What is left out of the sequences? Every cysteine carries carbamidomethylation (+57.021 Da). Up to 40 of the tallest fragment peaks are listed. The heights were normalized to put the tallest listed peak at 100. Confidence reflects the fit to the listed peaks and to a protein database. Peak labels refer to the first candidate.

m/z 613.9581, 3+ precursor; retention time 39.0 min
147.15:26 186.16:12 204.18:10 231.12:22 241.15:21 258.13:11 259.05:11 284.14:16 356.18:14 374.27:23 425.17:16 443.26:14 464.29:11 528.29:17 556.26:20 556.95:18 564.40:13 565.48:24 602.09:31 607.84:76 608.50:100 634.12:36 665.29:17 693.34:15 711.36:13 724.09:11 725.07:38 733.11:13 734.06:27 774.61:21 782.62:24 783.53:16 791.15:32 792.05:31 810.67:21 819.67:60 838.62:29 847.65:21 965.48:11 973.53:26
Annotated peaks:
147.15  y_1
231.12  a_2 or b_4(2+)
241.15  b_2-H2O
258.13  y_2-NH3
374.27  y_3
443.26  b_4-H2O
464.29  y_8(2+)
528.29  y_5-H2O or y_13(3+)
556.26  b_5-H2O or y_9-H2O(2+)
565.48  y_9(2+) or b_14(3+)
607.84  p-H2O(3+)
634.12  y_10(2+)
693.34  b_6-H2O
711.36  b_6
725.07  b_12-H2O(2+) or y_12-H2O(2+)
734.06  y_12(2+) or b_12(2+)
774.61  b_13-H2O(2+)
791.15  y_13(2+)
838.62  b_14-H2O(2+)
847.65  b_14(2+)
Possible peptides: {"EEDSLHW[+15.9949]QRPGDVQK": "uncertain", "EEDSLHWQRP[+15.9949]GDVQK": "uncertain"}
These differ only in where the modification sits.

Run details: Sample conditions: material: plasma extracellular vesicles. Protease for the digest: trypsin. Data were collected with HCD fragmentation on Orbitrap Fusion Lumos. Fragment m/z values are accurate only to about 0.5.